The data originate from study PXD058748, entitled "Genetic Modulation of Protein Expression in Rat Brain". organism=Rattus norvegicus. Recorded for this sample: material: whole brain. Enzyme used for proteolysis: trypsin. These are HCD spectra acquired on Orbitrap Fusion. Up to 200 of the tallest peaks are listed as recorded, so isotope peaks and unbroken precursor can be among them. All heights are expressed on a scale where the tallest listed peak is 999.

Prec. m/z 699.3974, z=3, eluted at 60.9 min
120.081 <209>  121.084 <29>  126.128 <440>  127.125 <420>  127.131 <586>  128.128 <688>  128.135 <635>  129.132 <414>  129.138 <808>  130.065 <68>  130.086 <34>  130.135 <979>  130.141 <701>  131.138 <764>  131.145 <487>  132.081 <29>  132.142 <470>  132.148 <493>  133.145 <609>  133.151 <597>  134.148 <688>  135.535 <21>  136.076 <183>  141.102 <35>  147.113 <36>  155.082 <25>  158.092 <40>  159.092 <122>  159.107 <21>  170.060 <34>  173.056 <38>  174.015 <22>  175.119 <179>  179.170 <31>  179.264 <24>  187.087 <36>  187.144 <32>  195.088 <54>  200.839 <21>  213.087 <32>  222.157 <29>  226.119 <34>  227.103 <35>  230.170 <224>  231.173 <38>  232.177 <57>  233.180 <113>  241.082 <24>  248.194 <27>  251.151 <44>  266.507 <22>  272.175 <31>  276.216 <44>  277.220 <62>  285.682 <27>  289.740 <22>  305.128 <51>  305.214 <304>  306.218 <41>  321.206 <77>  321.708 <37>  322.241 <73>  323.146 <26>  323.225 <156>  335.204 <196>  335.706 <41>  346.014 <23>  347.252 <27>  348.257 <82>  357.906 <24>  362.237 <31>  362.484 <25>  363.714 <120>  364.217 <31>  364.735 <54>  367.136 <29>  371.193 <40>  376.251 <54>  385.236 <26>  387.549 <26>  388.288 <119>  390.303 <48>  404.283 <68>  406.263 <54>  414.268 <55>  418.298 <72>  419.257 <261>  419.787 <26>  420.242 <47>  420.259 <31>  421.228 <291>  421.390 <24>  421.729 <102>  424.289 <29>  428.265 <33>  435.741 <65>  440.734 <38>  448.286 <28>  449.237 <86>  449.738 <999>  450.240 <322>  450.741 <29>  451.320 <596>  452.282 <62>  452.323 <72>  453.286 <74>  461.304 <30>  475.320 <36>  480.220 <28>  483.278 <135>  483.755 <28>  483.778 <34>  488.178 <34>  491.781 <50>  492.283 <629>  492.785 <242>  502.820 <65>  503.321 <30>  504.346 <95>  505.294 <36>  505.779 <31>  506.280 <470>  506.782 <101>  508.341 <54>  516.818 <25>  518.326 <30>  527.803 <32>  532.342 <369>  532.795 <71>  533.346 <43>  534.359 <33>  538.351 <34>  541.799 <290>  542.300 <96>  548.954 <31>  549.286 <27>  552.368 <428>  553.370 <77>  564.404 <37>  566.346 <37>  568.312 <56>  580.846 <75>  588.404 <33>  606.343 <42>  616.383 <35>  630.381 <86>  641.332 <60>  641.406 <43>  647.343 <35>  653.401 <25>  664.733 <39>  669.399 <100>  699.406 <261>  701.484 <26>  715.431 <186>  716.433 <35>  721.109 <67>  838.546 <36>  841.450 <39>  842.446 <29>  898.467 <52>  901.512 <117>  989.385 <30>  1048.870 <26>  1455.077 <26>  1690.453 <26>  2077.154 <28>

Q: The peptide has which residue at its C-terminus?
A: The residue is lysine (K).

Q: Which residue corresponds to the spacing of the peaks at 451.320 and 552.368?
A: The distance between the peaks is 101.048, which fits the residue mass of threonine (T), 101.048.

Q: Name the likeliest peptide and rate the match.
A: [TMTpro]-NLHGDGLAIWYTK[TMTpro] - 0.99

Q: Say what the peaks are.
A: tag reporter at 126.128, tag reporter at 127.125, tag reporter at 127.131, tag reporter at 128.128, tag reporter at 128.135, tag reporter at 129.132, tag reporter at 129.138, tag reporter at 130.135, tag reporter at 130.141, tag reporter at 131.138, tag reporter at 131.145, tag reporter at 132.142, tag reporter at 132.148, tag reporter at 133.145, tag reporter at 133.151, tag reporter at 134.148, Y immonium at 136.076, W immonium at 159.092, internal GD at 173.056, internal HG at 195.088, internal LH at 251.151, tag ion at 305.214, tag ion isotope at 306.218, b(3)++ at 335.204, b(3)++ isotope at 335.706, b(4)++ at 363.714, b(4)++ isotope at 364.217, internal HGDG at 367.136, b(1) at 419.257, b(1) isotope at 420.259, b(5)++ at 421.228, b(5)++ isotope at 421.729, b(6)-H2O++ at 440.734, b(6)++ at 449.738, b(6)++ isotope at 450.240, b(6)++ 2nd isotope at 450.741, y(1) at 451.320, y(1) isotope at 452.323, a(2) at 504.346, b(7)++ at 506.280, b(7)++ isotope at 506.782, b(2) at 532.342, b(8)-H2O++ at 532.795, b(2) isotope at 533.346, y(2)-H2O at 534.359, b(8)++ at 541.799, b(8)++ isotope at 542.300, y(2) at 552.368, y(2) isotope at 553.370, a(3) at 641.406, b(3) at 669.399, y(3) at 715.431, y(3) isotope at 716.433, b(5) at 841.450, b(5) isotope at 842.446, b(6) at 898.467, y(4) at 901.512

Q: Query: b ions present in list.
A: b1, b2, b3, b4, b5, b6, b7 and b8.

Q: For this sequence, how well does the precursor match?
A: We calculate m/z 699.3977, so the error is -0.4 ppm.

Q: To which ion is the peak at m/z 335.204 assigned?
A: Ion: b(3)++. m/z: 335.204. Corresponds to the first 3 residues (NLH), charge 2+.